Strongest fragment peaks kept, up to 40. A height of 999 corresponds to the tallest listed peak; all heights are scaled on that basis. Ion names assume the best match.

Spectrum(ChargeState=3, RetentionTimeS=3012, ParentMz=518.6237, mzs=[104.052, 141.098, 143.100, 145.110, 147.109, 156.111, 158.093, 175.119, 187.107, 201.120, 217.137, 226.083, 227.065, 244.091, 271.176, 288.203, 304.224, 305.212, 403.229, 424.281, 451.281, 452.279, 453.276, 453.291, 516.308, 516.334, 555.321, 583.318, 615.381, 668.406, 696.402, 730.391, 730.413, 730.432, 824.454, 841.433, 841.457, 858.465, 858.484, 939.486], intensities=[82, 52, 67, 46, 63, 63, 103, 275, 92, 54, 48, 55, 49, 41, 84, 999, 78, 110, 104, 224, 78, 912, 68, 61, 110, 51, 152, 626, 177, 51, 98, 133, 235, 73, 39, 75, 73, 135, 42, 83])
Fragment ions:
y1 +R: 175.119
y2 +L: 288.203
y3 +D: 403.229
y4 +L: 516.308
y5 +V: 615.381
y6 +D: 730.413
y7 +Q: 858.465
b1 +(itraq8)-F: 452.279
b2 +M: 583.318
b3 +L: 696.402
b4 +Q: 824.454
b5 +D: 939.486
y1-NH3: 158.093
y2-NH3: 271.176
y7-NH3: 841.433
a1: 424.281
a2: 555.321
a3: 668.406
internal QD: 244.091
immonium M: 104.052
tag ion: 305.212
Leading candidate: (itraq8)-FMLQDVLDLR (very likely)
Chemical formula: C63[13C]7H116N17[15N]O19S | Intensity explained: 79% | Bond coverage: 9 of 9 | Residues whose order the peaks leave open: none

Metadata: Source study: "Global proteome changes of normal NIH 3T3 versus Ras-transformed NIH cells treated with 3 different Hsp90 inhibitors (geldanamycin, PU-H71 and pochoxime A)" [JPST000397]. The biological source of the sample is Mus musculus. Experimental condition: material: cultured fibroblast cells; time: 24 h treatment; medium: DMEM with 10% fetal bovine serum; mixed in run: normal NIH-3T3 and Ras-transformed NIH-3T3 cells treated with vehicle (DMSO), geldanamycin, PU-H71 or pochoxime A. The protease here was trypsin. Source instrument: TripleTOF 5600.